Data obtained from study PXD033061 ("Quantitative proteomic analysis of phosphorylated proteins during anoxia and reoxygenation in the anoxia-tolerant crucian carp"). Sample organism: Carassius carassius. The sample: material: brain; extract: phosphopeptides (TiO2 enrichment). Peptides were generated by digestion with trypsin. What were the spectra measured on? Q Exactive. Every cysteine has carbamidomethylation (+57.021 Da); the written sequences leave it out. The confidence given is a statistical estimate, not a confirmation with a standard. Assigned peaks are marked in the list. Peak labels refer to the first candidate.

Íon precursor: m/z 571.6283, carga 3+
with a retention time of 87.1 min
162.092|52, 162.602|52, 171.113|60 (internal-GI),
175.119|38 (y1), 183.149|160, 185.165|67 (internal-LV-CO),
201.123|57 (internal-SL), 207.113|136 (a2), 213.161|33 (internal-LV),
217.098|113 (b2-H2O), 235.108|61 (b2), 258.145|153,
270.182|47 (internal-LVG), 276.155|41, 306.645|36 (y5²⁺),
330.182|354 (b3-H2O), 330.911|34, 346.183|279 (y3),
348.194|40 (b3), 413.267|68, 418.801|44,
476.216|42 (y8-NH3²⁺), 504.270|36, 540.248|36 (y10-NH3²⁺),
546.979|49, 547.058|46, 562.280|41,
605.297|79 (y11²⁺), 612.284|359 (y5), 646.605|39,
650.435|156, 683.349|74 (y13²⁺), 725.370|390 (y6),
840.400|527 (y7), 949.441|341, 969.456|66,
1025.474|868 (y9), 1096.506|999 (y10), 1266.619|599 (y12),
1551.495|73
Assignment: FSLVGIAGQDLHEGNR (almost certain, 99%)
Formula: C74H117N23O24; Theoretical neutral mass: 1711.8642 Da; Error: -0.6 ppm; Intensity explained: 78%; Bond coverage: 11 of 15; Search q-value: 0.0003